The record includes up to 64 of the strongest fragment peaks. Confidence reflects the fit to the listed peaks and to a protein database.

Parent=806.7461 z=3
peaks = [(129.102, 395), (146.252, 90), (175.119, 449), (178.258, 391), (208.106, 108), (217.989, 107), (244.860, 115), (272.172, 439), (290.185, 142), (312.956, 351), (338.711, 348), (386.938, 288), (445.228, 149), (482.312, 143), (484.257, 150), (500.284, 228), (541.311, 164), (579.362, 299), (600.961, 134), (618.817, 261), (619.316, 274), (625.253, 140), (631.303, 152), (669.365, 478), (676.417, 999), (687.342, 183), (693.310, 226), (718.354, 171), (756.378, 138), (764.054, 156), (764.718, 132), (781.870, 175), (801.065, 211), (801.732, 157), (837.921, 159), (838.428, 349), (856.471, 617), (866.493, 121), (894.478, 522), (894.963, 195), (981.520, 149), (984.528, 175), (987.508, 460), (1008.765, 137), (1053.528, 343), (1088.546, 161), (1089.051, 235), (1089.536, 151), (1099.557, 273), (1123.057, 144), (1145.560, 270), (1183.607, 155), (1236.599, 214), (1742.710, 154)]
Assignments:
| m/z | ion |
|---|---|
| 175.12 | y1 |
| 500.28 | y4 |
| 856.47 | y7 |
| 984.53 | y8 |
| 1099.56 | y9 |
| 1236.60 | y10 |
| 618.82 | y10 2+ |
| 687.34 | y11 2+ |
| 837.92 | y14 2+ |
| 894.48 | y15 2+ |
| 987.51 | y16 2+ |
| 1088.55 | y18 2+ |
| 1145.56 | y19 2+ |
| 445.23 | b4 |
| 631.30 | b5 |
| 781.87 | b13 2+ |
| 484.26 | y8-NH3 2+ |
| 801.07 | parent-NH3 3+ |
| 619.32 | y10 2+ isotope |
| 1089.05 | y18 2+ isotope |
Ranking:
1) KNAMWLSTIHHDQPMKPLDR (99%)
Modified residues: none | Formula: C106H168N32O29S2 | Mass error: +2.8 ppm | Explained intensity: 40% | Bonds covered: 12 of 19 | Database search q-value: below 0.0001 | Measured neutral mass: 2417.216 Da

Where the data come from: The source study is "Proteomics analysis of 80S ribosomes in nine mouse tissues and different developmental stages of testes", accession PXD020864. Material from Mus musculus was analysed. Conditions of this sample: material: liver; time: adult; extract: 80S ribosome (monosome) proteins. Digestion enzyme: trypsin. Acquired on Orbitrap Fusion Lumos with HCD.